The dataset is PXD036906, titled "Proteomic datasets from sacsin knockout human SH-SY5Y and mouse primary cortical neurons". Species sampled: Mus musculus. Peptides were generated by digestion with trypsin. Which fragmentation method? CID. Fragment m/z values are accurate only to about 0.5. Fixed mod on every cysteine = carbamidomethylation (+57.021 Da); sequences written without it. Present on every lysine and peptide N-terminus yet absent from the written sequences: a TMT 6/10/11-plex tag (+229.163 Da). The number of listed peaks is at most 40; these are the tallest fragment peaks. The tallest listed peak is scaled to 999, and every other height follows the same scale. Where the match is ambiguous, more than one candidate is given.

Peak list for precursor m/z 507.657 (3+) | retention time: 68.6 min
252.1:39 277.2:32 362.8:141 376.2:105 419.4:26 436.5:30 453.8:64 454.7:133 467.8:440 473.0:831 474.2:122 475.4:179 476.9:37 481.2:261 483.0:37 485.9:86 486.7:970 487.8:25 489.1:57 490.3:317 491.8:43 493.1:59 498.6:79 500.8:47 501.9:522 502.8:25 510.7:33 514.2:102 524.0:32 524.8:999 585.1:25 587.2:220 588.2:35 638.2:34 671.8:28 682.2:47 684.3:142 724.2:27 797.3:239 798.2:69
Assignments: 376.2 y1; 473.0 y2; 587.2 y3; 724.2 y4; 362.8 y4²⁺; 419.4 y5²⁺; 585.1 b3; 684.3 b4; 797.3 b5; 467.8 b6²⁺; 524.8 b7²⁺; 501.9 p-H2O³⁺; 474.2 y2 isotope; 588.2 y3 isotope; 798.2 b5 isotope
Candidates, best first:
#1 EIIVLHNPK, probability 0.99
Modifications: only the fixed ones | Calculated monoisotopic mass: 1519.9492 Da | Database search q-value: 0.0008 | Source protein: Triacylglycerol hydrolase DDHD2 (Ddhd2, Q80Y98) | Protein's organism: Mus musculus | Stretches of unproven order: E1-I3